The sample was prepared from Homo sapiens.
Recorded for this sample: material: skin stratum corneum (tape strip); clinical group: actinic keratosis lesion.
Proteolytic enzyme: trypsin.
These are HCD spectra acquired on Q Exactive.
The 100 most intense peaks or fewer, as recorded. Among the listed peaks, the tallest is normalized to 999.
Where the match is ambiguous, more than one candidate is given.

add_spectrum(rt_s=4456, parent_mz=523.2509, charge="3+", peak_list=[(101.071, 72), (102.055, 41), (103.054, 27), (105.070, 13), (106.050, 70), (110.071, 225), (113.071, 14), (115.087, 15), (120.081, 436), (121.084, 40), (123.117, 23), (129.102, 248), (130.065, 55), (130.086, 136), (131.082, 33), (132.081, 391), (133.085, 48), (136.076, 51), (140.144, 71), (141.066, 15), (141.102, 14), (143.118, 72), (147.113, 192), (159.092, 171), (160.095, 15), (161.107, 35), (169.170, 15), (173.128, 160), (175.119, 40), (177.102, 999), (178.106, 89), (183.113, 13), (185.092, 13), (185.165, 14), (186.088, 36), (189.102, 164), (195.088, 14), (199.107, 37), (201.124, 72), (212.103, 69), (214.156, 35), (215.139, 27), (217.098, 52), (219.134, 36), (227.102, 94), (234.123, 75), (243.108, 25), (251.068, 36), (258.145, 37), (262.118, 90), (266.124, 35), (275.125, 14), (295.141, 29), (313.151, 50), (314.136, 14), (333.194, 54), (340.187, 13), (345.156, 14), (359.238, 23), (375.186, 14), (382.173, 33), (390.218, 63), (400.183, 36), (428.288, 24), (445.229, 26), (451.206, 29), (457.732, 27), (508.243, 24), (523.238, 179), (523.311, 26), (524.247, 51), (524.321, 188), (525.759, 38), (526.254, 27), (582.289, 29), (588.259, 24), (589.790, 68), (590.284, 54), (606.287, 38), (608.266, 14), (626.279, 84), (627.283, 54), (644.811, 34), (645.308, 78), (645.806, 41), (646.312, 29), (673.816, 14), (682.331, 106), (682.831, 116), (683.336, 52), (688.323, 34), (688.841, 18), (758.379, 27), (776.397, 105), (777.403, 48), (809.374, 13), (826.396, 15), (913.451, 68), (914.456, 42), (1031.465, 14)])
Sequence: (+57.02)-FGQGAHHGLSEGWK (confidence 0.85)
Chemical formula: C70H98N22O20; Bonds covered: 10 of 13; Source protein: Suprabasin (SBSN, Q6UWP8); Position in protein: 206-219; Measured neutral mass: 1566.731 Da; Order not fixed by the main ion series: G4-A5, G8-L9, S10-E11
Matched peaks:
| m/z | ion |
|---|---|
| 177.10 | a1+ |
| 120.08 | imm. F |
| 129.10 | y1-H2O+ |
| 110.07 | imm. H |
| 147.11 | y1+ |
| 159.09 | imm. W |
| 173.13 | internal-LS-CO |
| 130.09 | y1-NH3+ |
| 682.83 | y13++ iso1 |
| 682.33 | y13++ |
| 776.40 | y7+ |
| 262.12 | b2+ |
| 178.11 | a1+ iso1 |
| 645.31 | y12-NH3++ |
| 234.12 | a2+ |
| 201.12 | internal-LS |
| 101.07 | imm. Q |
| 589.79 | y11++ |
| 913.45 | y8+ |
| 390.22 | y3+ |
| 333.19 | y2+ |
| 683.34 | y13++ iso2 |
| 777.40 | y7+ iso1 |
| 914.46 | y8+ iso1 |
| 645.81 | y12-NH3++ iso1 |
| 102.06 | imm. E |
| 121.08 | imm. F iso1 |
| 606.29 | y5+ |
| 525.76 | y9++ |
| 258.15 | internal-GLS |
| 186.09 | internal-GQ |
| 266.12 | internal-GAH |
| 644.81 | y12-H2O++ |
| 295.14 | y5-NH3++ |
| 646.31 | y12-NH3++ iso2 |
| 758.38 | y7-H2O+ |
| 445.23 | internal-HHGL |
| 243.11 | internal-GQG |
| 160.10 | imm. W iso1 |
| 673.82 | y13-NH3++ |
| 275.13 | internal-HH |
| 1031.47 | b10-H2O+ |
| 195.09 | internal-HG |
| 183.11 | internal-LS-H2O |